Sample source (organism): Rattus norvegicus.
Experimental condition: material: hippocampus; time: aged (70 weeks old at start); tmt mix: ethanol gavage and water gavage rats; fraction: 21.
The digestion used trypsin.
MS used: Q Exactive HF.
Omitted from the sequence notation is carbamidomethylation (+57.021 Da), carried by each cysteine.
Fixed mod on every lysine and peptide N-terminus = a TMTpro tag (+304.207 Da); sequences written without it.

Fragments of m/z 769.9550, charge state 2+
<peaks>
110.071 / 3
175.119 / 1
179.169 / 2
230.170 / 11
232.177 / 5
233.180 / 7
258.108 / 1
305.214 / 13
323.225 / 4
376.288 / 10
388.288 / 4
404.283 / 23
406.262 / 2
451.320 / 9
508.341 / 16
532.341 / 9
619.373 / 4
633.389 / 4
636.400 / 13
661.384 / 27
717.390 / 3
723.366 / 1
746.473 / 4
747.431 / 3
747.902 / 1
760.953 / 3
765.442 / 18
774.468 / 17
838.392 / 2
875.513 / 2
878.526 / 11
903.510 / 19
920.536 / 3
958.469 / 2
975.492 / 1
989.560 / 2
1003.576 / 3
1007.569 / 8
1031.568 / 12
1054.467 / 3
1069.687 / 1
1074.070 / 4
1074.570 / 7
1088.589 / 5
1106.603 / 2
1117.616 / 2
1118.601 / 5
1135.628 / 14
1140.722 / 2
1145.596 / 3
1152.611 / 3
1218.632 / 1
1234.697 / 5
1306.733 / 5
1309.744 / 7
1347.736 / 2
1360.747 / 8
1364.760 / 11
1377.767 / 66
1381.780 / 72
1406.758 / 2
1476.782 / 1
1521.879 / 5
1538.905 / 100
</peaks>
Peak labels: y(1) (451.32), y(2) (508.34), y(3) (636.40), y(4) (765.44), y(5) (878.53), y(6) (1007.57), y(7) (1135.63), b(1) (404.28), b(2) (532.34), b(3) (661.38), b(4) (774.47), b(5) (903.51), b(6) (1031.57), b(7) (1088.59), y(3)-NH3 (619.37), y(4)-H2O (747.43), y(6)-H2O (989.56), y(7)-H2O (1117.62), y(7)-NH3 (1118.60), a(1) (376.29), a(3) (633.39), a(4) (746.47), a(5) (875.51), a(6) (1003.58), parent-H2O^2 (760.95), parent (1538.91), tag ion (305.21)
First choice: VQEIEQGK
Certainty: 99%
Modified residues: only the fixed ones
Molecular formula: C55[13C]14H117N13[15N]4O21
Theoretical neutral mass: 1537.8961 Da
Precursor mass error: -0.4 ppm
Matched intensity: 58%
Cleavages seen: 7 of 7
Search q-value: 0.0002
Neutral mass: 1537.895 Da
Stretches of unproven order: none